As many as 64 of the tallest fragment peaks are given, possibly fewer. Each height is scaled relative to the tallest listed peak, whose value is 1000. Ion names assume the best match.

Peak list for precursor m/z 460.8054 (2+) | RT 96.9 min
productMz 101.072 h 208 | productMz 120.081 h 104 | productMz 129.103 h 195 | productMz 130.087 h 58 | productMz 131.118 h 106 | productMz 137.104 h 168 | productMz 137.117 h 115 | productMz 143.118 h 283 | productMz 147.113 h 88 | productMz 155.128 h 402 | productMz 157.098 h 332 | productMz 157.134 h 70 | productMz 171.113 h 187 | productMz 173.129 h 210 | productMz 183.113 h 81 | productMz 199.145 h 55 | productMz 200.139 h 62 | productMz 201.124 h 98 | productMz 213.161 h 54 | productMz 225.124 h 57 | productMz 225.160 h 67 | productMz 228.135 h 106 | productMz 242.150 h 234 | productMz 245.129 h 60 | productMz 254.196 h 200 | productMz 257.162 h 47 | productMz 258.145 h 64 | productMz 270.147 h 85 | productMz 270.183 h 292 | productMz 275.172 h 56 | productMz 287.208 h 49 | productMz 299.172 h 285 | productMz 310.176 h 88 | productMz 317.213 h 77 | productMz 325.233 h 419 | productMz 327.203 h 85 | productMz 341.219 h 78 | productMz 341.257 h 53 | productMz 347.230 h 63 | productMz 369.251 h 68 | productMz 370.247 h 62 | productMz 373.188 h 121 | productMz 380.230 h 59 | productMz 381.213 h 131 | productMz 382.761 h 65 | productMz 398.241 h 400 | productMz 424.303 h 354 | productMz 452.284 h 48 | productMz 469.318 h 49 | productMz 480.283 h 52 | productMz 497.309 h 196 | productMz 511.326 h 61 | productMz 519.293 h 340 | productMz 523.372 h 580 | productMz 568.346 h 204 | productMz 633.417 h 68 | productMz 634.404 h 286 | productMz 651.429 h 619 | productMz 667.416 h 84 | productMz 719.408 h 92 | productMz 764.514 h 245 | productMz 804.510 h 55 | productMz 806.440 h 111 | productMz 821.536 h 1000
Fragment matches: 155.128: y1 +K[+8.0142] | 254.196: y2 +V | 325.233: y3 +A | 424.303: y4 +V | 523.372: y5 +V | 651.429: y6 +Q | 764.514: y7 +L | 382.761: y7^2 | 821.536: y8 +G | 157.098: b2 +VG | 270.183: b3 +L | 398.241: b4 +Q | 497.309: b5 +V | 667.416: b7 +VA | 137.117: y1-18 | 634.404: y6-17 | 804.510: y8-17 | 380.230: b4-18 | 381.213: b4-17 | 480.283: b5-17 | 129.103: a2 | 370.247: a4 | 469.318: a5 | 143.118: GL-28 internal | 171.113: GL internal | 199.145: VV internal | 200.139: QV-28 internal | 228.135: QV internal | 242.150: LQ internal | 299.172: GLQ internal | 327.203: QVV internal | 341.219: LQV internal | 369.251: VVAV internal | 101.072: immonium Q
Peptide matches:
- VGLQVVAVK[+8.0142] (secure, 99%)
Modified residues: a heavy SILAC label on K9; Chemical formula: C36[13C]6H77N9[15N]2O11; Theoretical neutral mass: 919.5946 Da; Precursor error: +1.8 ppm; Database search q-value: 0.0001; Protein: 60 kDa heat shock protein, mitochondrial (HSPD1, P10809); Residues: 293-301; Protein's organism: Homo sapiens

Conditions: Species sampled: Homo sapiens. Sample conditions: strain: MKN-74; material: cells; health: stomach cancer; fraction: fraction 7. enzyme=trypsin. Precursors were fragmented using HCD; instrument: Q Exactive.